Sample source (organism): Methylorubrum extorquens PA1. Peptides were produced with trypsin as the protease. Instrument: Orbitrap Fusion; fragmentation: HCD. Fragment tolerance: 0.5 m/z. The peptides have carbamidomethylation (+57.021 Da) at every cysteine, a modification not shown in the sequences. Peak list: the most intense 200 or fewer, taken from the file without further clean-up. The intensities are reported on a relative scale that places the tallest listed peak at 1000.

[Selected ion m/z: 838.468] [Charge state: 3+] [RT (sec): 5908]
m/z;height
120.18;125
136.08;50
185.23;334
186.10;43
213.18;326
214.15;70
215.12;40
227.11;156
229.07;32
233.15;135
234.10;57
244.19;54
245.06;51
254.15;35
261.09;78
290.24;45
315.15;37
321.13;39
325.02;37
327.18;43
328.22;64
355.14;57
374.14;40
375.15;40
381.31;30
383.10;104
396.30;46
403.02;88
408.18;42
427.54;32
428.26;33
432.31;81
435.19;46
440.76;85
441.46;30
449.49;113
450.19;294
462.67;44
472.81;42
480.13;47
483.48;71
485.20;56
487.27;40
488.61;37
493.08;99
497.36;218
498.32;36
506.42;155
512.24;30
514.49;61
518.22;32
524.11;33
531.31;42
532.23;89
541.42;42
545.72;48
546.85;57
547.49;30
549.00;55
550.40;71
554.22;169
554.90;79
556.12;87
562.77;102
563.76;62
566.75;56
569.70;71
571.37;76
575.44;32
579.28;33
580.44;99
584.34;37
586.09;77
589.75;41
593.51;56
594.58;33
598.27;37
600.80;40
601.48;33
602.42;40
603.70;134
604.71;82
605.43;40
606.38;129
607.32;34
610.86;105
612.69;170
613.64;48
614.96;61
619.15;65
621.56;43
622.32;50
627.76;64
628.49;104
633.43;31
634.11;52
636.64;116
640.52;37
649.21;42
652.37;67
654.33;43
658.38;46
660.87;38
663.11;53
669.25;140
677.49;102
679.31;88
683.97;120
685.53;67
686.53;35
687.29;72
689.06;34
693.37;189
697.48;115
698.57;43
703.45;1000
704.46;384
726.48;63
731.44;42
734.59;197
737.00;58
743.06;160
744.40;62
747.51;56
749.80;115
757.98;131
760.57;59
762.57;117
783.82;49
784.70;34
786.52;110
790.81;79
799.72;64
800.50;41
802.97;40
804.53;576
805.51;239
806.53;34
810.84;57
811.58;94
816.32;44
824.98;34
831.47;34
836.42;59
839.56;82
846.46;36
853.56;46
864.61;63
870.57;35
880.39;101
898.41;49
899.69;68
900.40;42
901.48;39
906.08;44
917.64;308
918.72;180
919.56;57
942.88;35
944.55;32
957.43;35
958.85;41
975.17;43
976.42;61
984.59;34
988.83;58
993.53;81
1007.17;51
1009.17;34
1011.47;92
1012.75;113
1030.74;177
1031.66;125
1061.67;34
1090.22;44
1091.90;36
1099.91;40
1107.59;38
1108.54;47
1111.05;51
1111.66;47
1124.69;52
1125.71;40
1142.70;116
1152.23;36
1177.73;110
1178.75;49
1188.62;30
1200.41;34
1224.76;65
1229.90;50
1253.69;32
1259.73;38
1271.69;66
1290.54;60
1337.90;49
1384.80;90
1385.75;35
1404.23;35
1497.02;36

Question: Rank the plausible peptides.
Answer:
1) IVPEKNDLNSLLFLLTPGVESSK [secure]

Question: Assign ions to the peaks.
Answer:
120.18,imm F
185.23,a2
213.18,b2
403.02,y8++
432.31,y4-H2O
450.19,y4
556.12,b10++
580.44,y11-H2O++
606.38,y6
607.32,y6 13C
612.69,b11++
669.25,b12++
703.45,y7
704.46,y7 13C
786.52,y8-H2O
804.53,y8
805.51,y8 13C
917.64,y9
918.72,y9 13C
1030.74,y10
1031.66,y10 13C
1177.73,y11
1178.75,y11 13C

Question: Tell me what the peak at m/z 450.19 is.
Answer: The ion y4 gives the peak at m/z 450.19; it corresponds to the last 4 residues (ESSK), charge 1+.